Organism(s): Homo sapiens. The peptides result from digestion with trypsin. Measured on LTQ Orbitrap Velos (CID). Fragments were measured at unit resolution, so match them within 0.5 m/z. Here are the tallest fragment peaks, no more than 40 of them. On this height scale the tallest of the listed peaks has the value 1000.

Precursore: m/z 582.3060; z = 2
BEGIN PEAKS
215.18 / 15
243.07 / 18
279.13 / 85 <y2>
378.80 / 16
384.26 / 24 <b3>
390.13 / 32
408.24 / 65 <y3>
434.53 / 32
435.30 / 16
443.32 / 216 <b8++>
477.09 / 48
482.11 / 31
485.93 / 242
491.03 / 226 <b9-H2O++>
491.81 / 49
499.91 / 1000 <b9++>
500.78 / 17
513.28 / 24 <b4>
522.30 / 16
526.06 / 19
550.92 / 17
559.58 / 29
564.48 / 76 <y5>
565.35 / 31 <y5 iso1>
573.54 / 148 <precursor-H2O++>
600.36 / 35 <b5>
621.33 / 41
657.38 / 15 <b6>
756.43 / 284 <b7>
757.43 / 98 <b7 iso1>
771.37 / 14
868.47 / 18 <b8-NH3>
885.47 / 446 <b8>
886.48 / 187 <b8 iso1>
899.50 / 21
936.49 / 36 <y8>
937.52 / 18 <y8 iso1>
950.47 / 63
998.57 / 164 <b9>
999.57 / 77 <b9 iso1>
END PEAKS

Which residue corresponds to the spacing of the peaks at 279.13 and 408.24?
The residue matching the gap of 129.11 is glutamate (E), residue mass 129.04.

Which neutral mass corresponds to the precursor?
1162.597 Da, obtained as 2 × (m/z − 1.00728).

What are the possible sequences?
* NLRESGVELF, 0.99